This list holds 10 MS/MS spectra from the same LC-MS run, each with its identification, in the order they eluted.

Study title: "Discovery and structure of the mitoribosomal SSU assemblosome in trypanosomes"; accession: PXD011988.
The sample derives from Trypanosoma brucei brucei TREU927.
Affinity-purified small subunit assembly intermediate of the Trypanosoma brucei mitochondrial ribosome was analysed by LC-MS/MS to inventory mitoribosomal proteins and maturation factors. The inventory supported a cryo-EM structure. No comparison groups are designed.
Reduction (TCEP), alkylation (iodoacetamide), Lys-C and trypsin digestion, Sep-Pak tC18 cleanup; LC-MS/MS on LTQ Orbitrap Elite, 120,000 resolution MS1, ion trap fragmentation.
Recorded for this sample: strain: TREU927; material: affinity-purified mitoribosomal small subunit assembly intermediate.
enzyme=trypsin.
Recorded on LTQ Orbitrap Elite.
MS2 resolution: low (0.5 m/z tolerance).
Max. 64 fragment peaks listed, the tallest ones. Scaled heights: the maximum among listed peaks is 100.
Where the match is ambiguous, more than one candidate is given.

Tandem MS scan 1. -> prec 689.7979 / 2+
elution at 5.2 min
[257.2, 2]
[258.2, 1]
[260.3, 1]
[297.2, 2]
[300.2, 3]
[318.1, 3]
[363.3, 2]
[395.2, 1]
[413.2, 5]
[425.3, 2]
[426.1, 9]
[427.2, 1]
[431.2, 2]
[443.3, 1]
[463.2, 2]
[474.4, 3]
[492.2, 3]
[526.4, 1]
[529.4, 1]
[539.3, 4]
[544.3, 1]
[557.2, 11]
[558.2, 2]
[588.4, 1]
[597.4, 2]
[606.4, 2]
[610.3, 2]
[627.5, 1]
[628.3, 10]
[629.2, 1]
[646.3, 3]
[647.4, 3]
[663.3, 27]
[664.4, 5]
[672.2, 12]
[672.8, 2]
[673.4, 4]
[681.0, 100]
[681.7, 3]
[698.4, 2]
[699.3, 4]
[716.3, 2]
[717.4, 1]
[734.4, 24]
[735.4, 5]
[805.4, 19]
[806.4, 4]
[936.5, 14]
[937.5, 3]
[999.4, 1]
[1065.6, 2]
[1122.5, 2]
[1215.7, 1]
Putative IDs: {"QGAGEMAAGNETDK": "99%"}
Precursor mass error: -1.3 ppm | Explained intensity: 78% | Order taken from the database: Q1-G2, G4-E5, G9-N10, T12-K14
Ions assigned:
mz,ion
297.2,b4-NH3
363.3,y3
426.1,b5-NH3
427.2,b5-NH3 M+1
474.4,y4-H2O
492.2,y4
557.2,b6-NH3
558.2,b6-NH3 M+1
597.4,y12++
628.3,b7-NH3
629.2,b7-NH3 M+1
646.3,y6-NH3
663.3,y6
664.4,y6 M+1
681.0,precursor-H2O++
699.3,b8-NH3
734.4,y7
735.4,y7 M+1
805.4,y8
806.4,y8 M+1
936.5,y9
937.5,y9 M+1
1122.5,y11

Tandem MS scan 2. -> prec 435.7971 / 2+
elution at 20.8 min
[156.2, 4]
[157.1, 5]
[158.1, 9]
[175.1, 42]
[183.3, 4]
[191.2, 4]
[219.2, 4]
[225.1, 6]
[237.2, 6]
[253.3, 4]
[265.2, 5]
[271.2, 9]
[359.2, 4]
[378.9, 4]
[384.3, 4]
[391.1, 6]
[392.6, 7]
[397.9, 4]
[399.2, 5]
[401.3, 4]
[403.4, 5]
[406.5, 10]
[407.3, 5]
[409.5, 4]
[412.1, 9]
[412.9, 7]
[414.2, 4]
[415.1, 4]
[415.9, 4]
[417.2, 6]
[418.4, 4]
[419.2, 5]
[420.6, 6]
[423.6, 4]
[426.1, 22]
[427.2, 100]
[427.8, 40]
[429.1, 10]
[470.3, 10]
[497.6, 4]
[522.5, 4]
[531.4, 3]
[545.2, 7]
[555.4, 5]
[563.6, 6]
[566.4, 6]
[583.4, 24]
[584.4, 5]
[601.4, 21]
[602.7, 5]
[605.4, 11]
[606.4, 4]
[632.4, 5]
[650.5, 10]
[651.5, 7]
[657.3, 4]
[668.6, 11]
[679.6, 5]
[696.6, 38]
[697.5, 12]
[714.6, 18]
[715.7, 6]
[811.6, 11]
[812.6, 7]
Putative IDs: {"RLSLLLR": "98%"}
Precursor mass error: -1.6 ppm | Explained intensity: 47% | Order taken from the database: S3-L4
Ions assigned:
mz,ion
158.1,y1-NH3
175.1,y1
271.2,y2-NH3
384.3,y3-NH3
401.3,y3
427.2,precursor-H2O++
470.3,b4
555.4,a5
566.4,b5-NH3
583.4,b5
601.4,y5
679.6,b6-NH3
696.6,b6
714.6,y6
715.7,y6 M+1

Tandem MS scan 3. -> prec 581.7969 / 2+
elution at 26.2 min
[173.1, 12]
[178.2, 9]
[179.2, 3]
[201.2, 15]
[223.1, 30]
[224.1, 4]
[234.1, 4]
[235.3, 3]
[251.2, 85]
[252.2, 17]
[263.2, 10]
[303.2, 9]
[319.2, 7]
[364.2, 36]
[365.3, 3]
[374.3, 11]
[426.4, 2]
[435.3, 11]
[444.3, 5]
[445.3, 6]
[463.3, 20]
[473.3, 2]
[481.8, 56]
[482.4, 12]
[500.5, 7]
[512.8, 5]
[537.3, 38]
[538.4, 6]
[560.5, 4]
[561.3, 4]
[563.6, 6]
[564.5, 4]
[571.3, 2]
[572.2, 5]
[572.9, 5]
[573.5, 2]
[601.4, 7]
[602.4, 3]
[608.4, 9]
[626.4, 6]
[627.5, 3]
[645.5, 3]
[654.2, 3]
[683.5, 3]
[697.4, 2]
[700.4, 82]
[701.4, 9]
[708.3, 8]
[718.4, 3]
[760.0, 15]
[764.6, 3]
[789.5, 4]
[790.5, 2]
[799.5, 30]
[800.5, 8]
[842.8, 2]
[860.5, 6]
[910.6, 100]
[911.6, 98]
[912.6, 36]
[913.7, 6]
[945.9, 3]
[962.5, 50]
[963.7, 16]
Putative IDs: {"SIYVYYAQR": "99%"}
Precursor mass error: -2.2 ppm | Explained intensity: 45% | Order taken from the database: S1-I2, Q8-R9
Ions assigned:
mz,ion
173.1,a2
201.2,b2
303.2,y2
364.2,b3
365.3,b3 M+1
374.3,y3
435.3,a4
445.3,b4-H2O
463.3,b4
481.8,y7++
537.3,y4
572.9,precursor-H2O++
608.4,b5-H2O
626.4,b5
627.5,b5 M+1
700.4,y5
701.4,y5 M+1
789.5,b6
790.5,b6 M+1
799.5,y6
800.5,y6 M+1
860.5,b7
962.5,y7
963.7,y7 M+1

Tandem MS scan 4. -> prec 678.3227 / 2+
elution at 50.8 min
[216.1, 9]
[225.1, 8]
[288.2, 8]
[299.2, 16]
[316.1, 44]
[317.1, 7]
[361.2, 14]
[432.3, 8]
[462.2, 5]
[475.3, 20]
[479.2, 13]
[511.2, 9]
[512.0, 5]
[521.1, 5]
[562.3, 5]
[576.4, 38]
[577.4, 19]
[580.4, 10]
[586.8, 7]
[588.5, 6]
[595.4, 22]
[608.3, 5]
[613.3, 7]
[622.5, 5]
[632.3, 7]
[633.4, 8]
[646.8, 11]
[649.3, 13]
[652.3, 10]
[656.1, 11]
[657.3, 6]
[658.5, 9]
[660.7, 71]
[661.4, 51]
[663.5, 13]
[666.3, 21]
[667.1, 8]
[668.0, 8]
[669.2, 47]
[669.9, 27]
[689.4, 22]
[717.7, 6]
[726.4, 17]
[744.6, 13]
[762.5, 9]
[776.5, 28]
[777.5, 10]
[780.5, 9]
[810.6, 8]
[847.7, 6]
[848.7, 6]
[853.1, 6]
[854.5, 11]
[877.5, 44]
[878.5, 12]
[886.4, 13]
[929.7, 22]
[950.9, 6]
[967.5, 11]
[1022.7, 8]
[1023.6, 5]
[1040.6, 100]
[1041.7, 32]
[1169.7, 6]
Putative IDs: {"WEYTSLTNWR": "99%"}
Precursor mass error: +0.2 ppm | Explained intensity: 52% | Order taken from the database: W9-R10
Ions assigned:
mz,ion
288.2,a2
316.1,b2
361.2,y2
462.2,b3-NH3
475.3,y3
479.2,b3
521.1,y8++
562.3,b4-H2O
576.4,y4
577.4,y4 M+1
580.4,b4
649.3,b5-H2O
669.2,precursor-H2O++
689.4,y5
762.5,b6-H2O
776.5,y6
777.5,y6 M+1
780.5,b6
877.5,y7
878.5,y7 M+1
967.5,a8
1022.7,y8-H2O
1040.6,y8
1041.7,y8 M+1
1169.7,y9

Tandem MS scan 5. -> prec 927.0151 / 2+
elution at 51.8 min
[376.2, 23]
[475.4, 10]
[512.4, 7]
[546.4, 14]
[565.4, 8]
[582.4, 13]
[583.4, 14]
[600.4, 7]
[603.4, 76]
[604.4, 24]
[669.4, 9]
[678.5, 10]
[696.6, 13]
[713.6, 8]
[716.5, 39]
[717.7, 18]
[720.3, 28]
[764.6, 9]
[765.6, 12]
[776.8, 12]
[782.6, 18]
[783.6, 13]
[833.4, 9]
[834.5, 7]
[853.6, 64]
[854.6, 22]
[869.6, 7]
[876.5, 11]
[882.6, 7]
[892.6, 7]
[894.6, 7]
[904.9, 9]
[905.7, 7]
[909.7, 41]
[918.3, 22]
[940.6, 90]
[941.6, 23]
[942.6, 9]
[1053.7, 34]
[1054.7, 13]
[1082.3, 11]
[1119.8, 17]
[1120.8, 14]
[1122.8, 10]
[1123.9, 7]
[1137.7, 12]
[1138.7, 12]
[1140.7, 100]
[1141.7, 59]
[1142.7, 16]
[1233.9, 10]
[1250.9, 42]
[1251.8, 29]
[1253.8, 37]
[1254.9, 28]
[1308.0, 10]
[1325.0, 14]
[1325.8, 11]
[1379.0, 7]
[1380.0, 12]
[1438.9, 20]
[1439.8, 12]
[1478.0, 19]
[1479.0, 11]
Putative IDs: {"TSLLNALSLSHIGAVSNR": "99%"}
Precursor mass error: -0.5 ppm | Explained intensity: 76% | Order taken from the database: S2-L3, S16-R18
Ions assigned:
mz,ion
376.2,y3
475.4,y4
512.4,b5-NH3
546.4,y5
582.4,b6-H2O
583.4,b6-NH3
600.4,b6
603.4,y6
604.4,y6 M+1
696.6,b7-NH3
713.6,b7
716.5,y7
717.7,y7 M+1
776.8,y15++
782.6,b8-H2O
853.6,y8
854.6,y8 M+1
876.5,y17++
918.3,precursor-H2O++
940.6,y9
941.6,y9 M+1
1053.7,y10
1054.7,y10 M+1
1137.7,b11
1140.7,y11
1141.7,y11 M+1
1250.9,b12
1251.8,b12 M+1
1253.8,y12
1254.9,y12 M+1
1308.0,b13
1325.0,y13
1325.8,y13 M+1
1379.0,b14
1438.9,y14
1439.8,y14 M+1
1478.0,b15
1479.0,b15 M+1

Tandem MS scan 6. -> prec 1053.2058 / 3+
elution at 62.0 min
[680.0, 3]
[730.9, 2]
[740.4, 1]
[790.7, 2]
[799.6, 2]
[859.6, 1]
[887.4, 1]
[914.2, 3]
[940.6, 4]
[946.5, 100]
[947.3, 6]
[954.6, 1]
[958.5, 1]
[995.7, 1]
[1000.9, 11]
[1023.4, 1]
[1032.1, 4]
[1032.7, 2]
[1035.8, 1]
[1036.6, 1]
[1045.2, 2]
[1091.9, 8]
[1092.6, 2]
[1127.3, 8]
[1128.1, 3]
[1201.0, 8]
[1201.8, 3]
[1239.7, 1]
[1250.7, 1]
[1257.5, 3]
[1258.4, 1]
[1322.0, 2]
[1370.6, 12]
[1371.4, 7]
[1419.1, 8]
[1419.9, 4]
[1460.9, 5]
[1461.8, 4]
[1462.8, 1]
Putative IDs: {"GTYPPELFAPEETKHPIMTNTSMLAILR": "90%"}
Precursor mass error: -1.0 ppm | Explained intensity: 67% | Order taken from the database: G1-T2, P10-H15, P16-R28
Ions assigned:
mz,ion
946.5,y25+++
1000.9,y26+++
1091.9,y19++
1127.3,y20++
1201.0,y21++
1257.5,y22++
1322.0,y23++
1419.1,y25++
1460.9,y13
1461.8,y13 M+1

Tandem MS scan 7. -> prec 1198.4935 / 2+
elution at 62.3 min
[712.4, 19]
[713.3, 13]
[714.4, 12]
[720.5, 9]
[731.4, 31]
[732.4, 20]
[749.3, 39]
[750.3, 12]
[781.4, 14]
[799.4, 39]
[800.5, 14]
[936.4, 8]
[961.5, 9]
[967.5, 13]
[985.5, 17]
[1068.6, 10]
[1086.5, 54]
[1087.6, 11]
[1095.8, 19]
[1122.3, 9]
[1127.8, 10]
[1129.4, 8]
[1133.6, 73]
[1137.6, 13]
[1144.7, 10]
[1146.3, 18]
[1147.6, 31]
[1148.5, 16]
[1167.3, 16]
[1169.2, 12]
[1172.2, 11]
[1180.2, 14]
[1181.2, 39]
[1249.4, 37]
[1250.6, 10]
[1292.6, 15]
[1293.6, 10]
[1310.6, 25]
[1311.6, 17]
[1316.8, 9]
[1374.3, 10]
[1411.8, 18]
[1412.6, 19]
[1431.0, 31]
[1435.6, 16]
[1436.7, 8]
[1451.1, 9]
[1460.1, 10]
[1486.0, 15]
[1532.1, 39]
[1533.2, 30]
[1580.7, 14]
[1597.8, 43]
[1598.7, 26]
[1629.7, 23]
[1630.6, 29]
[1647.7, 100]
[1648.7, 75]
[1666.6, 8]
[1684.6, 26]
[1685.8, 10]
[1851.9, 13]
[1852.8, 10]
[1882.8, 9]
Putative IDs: {"AEDQTGFPDWYTGESPTYSGTS": "90%"}
Precursor mass error: -1.7 ppm | Explained intensity: 65% | Order taken from the database: A1-T5, G6-F7, P8-D9, G13-E14, P16-T17, Y18-S22
Ions assigned:
mz,ion
712.4,y7
731.4,b7-H2O
749.3,b7
750.3,b7 M+1
781.4,y8-H2O
799.4,y8
800.5,y8 M+1
961.5,b9
967.5,y10-H2O
985.5,y10
1068.6,y11-H2O
1086.5,y11
1087.6,y11 M+1
1129.4,b10-H2O
1147.6,b10
1148.5,b10 M+1
1249.4,y12
1250.6,y12 M+1
1292.6,b11-H2O
1310.6,b11
1311.6,b11 M+1
1411.8,b12
1412.6,b12 M+1
1435.6,y13
1436.7,y13 M+1
1580.7,b14-NH3
1597.8,b14
1598.7,b14 M+1
1629.7,y15-H2O
1630.6,y15-H2O M+1
1647.7,y15
1648.7,y15 M+1
1666.6,b15-H2O
1684.6,b15
1685.8,b15 M+1
1851.9,y17
1852.8,y17 M+1
1882.8,b17

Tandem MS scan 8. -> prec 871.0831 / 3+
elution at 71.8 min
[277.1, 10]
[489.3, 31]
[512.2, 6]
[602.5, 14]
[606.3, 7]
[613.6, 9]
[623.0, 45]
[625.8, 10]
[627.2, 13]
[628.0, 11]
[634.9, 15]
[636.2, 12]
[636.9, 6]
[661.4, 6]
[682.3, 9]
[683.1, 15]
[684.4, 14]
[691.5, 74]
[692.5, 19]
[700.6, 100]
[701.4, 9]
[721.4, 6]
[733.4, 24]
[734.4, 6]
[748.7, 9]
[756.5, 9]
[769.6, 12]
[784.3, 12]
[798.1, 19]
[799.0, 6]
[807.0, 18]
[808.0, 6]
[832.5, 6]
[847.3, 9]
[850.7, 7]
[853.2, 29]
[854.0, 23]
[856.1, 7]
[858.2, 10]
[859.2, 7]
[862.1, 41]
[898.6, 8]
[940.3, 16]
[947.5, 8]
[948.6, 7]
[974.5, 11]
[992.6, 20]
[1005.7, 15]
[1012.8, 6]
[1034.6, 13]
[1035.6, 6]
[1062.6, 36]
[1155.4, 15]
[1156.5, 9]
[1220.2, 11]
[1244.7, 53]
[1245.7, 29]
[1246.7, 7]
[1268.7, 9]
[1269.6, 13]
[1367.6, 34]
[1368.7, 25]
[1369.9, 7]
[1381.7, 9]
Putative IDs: {"VAFQC(cam)DGTIM(ox)EVPISDVMIWQR": "99%"}
Precursor mass error: -0.2 ppm | Explained intensity: 41% | Order taken from the database: V1-C5, G7-I9, M10-E11, P13-I14, Q21-R22
Ions assigned:
mz,ion
489.3,y3
602.5,y4
606.3,b5
623.0,y10++
625.8,b11-H2O++
634.9,b11++
684.4,b12++
721.4,b6
733.4,y5
734.4,y5 M+1
832.5,y6
940.3,b17++
947.5,y7
974.5,b9-H2O
992.6,b9
1005.7,b18++
1034.6,y8
1035.6,y8 M+1
1155.4,b20++
1244.7,y10
1245.7,y10 M+1
1268.7,b11
1367.6,b12
1368.7,b12 M+1

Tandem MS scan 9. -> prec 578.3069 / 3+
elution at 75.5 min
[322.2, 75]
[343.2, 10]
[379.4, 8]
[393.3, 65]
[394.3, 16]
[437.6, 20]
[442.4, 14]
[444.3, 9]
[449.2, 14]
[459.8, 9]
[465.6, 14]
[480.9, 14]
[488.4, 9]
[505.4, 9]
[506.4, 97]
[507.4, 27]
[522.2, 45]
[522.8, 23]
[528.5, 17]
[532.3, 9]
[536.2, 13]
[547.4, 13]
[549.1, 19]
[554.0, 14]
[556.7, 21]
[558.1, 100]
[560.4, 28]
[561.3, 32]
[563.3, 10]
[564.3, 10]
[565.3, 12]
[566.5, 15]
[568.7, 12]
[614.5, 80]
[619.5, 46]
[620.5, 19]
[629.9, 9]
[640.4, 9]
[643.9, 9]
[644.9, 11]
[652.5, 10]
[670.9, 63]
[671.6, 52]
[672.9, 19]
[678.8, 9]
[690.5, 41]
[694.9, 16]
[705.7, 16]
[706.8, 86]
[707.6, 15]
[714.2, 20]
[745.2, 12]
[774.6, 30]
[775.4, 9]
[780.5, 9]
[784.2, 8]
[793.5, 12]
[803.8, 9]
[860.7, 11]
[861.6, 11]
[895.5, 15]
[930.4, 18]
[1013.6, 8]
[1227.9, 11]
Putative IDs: {"VC(cam)DLGNDVGLAILAFR": "99%"}
Precursor mass error: +0.6 ppm | Explained intensity: 53% | Order taken from the database: V1-V8, F15-R16
Ions assigned:
mz,ion
322.2,y2
393.3,y3
394.3,y3 M+1
488.4,y4-H2O or b4
506.4,y4
507.4,y4 M+1
522.2,b10++
558.1,b11++
614.5,b12++
619.5,y5
620.5,y5 M+1
670.9,b13++
690.5,y6
706.8,b14++
860.7,y8
930.4,b9

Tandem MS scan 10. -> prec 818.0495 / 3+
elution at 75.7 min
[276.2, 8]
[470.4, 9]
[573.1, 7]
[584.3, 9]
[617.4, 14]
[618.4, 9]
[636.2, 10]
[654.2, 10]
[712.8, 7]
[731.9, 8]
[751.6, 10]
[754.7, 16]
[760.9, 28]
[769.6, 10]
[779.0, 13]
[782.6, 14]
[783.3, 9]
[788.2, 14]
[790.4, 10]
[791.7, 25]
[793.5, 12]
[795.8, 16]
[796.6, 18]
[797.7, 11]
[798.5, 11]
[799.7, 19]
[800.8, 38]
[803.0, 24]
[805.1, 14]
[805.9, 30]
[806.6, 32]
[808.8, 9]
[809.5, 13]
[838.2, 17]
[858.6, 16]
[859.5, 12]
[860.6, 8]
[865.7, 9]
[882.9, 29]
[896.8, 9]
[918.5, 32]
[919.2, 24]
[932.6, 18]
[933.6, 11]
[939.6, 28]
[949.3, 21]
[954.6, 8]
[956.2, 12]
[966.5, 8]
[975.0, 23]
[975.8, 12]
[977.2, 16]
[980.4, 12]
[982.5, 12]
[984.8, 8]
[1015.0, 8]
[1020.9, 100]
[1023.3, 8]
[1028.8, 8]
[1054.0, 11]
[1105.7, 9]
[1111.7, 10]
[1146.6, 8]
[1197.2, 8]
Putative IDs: {"DQFILPSMPVSLEDSSEDWEK": "90%"}
Precursor mass error: +4.7 ppm | Explained intensity: 15% | Order taken from the database: D1-I4, P6-M8, P9-S15, S16-W19, E20-K21
Ions assigned:
mz,ion
276.2,y2
617.4,b5
760.9,y13++
793.5,y6
918.5,y16++
932.6,b8
933.6,b8 M+1
975.0,y17++